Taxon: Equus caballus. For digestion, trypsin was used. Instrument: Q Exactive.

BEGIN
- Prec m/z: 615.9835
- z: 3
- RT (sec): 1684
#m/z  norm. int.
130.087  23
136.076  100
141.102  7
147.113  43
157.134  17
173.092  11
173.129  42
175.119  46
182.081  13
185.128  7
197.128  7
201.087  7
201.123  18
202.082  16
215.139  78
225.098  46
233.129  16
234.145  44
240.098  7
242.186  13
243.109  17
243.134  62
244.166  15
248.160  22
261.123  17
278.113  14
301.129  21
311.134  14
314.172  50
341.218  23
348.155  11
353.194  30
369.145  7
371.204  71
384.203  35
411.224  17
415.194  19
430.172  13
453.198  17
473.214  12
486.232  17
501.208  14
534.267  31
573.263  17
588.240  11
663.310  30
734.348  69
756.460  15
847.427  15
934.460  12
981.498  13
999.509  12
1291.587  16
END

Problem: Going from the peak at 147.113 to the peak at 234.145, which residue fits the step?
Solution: They sit 87.032 apart, and that matches serine (S) (residue mass 87.032).

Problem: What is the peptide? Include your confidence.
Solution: LQ(deam)ALKDGGGASLAEYHSK (confidence 98%)

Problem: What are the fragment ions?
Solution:
130.087: y1-NH3
136.076: imm(Y)
147.113: y1
157.134: internal-AL-CO
173.092: internal-Q(deam)A-CO
173.129: internal-SL-CO
185.128: internal-AL
201.087: internal-Q(deam)A
201.123: internal-SL
215.139: a2
225.098: internal-HS
234.145: y2
242.186: internal-LK
243.109: internal-GGGA
243.134: b2
301.129: internal-YH
314.172: b3
353.194: y3-H2O
371.204: y3
384.203: b8-NH3++
430.172: internal-EYH
501.208: internal-AEYH
534.267: y4
663.310: y5
734.348: y6
847.427: y7
934.460: y8
981.498: b11-H2O
999.509: b11
1291.587: y13

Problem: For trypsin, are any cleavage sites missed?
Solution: 1 in total, after K5.

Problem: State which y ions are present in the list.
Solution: y1, y2, y3, y4, y5, y6, y7, y8 and y13.

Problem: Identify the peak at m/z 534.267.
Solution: Ion y4 is the peak at m/z 534.267: the last 4 residues (YHSK), charge 1+.

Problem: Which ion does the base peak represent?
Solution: Assignment for m/z 136.076: imm(Y), i.e. the immonium ion of tyrosine.